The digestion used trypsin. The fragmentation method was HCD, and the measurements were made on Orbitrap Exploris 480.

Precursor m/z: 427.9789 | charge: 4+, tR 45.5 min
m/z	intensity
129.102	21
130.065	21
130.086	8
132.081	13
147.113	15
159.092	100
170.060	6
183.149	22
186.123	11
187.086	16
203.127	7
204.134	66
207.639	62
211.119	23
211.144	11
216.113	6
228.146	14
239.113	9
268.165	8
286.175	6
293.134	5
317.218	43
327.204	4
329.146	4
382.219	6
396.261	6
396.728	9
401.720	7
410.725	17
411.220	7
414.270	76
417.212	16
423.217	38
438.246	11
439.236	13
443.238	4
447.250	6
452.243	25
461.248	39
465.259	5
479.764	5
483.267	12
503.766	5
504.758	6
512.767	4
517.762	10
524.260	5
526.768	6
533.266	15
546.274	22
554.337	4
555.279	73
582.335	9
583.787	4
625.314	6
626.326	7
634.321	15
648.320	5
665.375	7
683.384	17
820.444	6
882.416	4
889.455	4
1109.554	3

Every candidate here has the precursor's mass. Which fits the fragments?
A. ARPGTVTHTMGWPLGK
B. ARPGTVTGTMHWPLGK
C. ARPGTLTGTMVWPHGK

Candidate A.

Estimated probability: 0.99
Ion assignments: y1 +K 147.113; y2 +G 204.134; y3 +L 317.218; y4 +P 414.270; y4²⁺ 207.639; y8 889.455; b2 +AR 228.146; b4 +PG 382.219; b5 +T 483.267; b6 +V 582.335; b7 +T 683.384; b8 +H 820.444; b8²⁺ 410.725; b9²⁺ +T 461.248; b10²⁺ +M 526.768; b11 +G 1109.554; b11²⁺ 555.279; b12²⁺ +W 648.320; y1-H2O 129.102; y1-NH3 130.086; y2-H2O 186.123; y4-H2O 396.261; y9-H2O²⁺ 504.758; b2-NH3 211.119; b5-H2O 465.259; b7-H2O 665.375; b8-H2O²⁺ 401.720; b9-H2O²⁺ 452.243; b10-H2O²⁺ 517.762; b11-H2O²⁺ 546.274; a6 554.337; internal PL-CO 183.149; internal PL 211.144; internal TH 239.113; internal PLG 268.165; Imm-W 159.092